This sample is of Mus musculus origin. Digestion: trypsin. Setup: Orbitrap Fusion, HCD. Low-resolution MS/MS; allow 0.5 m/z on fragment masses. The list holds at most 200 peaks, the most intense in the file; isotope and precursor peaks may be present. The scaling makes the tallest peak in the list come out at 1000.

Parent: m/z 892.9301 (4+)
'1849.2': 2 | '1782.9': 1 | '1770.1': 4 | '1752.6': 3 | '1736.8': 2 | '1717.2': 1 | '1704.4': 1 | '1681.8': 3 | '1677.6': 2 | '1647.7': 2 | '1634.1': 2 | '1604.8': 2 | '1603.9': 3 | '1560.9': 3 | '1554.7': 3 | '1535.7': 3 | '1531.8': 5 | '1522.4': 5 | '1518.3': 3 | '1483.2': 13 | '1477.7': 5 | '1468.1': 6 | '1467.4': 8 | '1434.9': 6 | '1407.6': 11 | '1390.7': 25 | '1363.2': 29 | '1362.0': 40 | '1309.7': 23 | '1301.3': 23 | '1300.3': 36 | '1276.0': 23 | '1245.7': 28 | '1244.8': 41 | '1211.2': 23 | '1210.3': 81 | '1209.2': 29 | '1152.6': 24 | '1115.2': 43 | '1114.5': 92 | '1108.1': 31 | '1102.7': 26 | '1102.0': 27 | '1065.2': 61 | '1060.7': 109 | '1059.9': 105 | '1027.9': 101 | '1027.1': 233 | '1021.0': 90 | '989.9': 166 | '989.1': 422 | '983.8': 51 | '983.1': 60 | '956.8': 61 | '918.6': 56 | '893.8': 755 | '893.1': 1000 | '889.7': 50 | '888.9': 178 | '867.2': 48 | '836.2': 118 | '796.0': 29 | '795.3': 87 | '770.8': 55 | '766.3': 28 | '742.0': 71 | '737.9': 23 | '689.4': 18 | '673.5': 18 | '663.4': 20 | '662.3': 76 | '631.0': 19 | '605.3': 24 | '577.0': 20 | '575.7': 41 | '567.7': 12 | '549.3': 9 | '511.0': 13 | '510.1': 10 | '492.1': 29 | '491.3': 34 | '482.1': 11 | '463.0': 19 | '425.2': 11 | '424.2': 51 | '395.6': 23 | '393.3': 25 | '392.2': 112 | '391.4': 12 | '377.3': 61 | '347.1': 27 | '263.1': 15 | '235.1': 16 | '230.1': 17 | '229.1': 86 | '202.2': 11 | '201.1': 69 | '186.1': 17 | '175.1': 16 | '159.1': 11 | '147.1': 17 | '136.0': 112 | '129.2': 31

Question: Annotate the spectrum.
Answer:
- 175.1: y1
- 377.3: y3
- 662.3: y6
- 395.6: y7(2+)
- 424.2: y8(2+)
- 575.7: y11(2+)
- 1407.6: y13
- 867.2: y16(2+)
- 673.5: y18(3+)
- 1102.0: y20(2+)
- 1209.2: y22(2+)
- 1244.8: y23(2+)
- 956.8: y26(3+)
- 1027.1: y28(3+)
- 1059.9: y29(3+)
- 1114.5: y30(3+)
- 229.1: b2
- 392.2: b3
- 491.3: b4
- 1152.6: b10
- 1210.3: b21(2+)
- 1362.0: b24(2+)
- 201.1: a2
- 989.1: y27(3+) or b27(3+)
- 136.0: immonium Y
- 393.3: b3 isotope
- 663.4: y6 isotope

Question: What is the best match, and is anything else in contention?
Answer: DLYVNPNHQATLGQERLPDQEMGDGKGLDMAR
Certainty: 0.99

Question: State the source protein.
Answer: Brefeldin A-inhibited guanine nucleotide-exchange protein 2 (Arfgef2, A2A5R2), residues 587 to 618.